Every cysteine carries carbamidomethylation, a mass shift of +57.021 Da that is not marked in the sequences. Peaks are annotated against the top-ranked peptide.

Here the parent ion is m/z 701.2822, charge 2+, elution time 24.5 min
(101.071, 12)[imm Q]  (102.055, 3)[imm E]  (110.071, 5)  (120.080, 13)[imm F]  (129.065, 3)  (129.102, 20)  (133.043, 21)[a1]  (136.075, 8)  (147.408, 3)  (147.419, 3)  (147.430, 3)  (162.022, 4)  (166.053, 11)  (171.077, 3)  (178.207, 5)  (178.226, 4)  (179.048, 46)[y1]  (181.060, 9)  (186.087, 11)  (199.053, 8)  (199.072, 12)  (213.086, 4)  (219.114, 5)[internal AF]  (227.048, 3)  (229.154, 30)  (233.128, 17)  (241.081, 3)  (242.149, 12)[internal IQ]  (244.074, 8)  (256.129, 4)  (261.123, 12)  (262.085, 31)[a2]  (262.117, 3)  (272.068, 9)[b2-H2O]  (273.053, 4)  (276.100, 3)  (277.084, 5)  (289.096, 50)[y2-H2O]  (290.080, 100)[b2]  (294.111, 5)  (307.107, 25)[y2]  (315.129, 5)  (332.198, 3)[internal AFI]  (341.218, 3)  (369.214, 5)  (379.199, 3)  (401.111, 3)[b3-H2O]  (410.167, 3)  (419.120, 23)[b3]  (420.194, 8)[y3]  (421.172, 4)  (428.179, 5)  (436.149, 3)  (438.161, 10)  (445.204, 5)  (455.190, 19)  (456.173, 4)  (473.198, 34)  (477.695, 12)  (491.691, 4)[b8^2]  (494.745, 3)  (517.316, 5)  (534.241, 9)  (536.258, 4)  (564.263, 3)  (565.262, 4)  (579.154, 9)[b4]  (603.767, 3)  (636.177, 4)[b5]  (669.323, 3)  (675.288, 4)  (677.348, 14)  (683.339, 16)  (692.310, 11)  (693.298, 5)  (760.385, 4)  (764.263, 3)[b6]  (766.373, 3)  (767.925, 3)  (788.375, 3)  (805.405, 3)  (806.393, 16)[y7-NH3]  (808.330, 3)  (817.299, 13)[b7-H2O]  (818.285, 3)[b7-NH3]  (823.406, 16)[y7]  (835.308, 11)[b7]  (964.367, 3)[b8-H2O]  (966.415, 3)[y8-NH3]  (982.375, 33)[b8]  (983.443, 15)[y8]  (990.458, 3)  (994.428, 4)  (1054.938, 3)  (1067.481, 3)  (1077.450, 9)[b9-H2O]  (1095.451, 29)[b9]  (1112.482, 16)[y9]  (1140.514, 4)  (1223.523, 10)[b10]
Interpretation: CEECGKAFIQC - almost certain, 99%
Elemental formula: C56H88N16O20S3; Precursor mass error: -1.7 ppm; Matched intensity: 55%; Bond coverage: 9 of 10; Observed mass: 1400.550 Da; Residues whose order the peaks leave open: C1-E2

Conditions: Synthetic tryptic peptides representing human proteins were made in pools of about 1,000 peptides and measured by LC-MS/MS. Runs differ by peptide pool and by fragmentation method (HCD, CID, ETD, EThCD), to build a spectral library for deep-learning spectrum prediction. The sample: run type: standard; material: synthetic tryptic peptide pool. Measured on Orbitrap Fusion ETD (HCD). Sample: chemically synthesised peptides.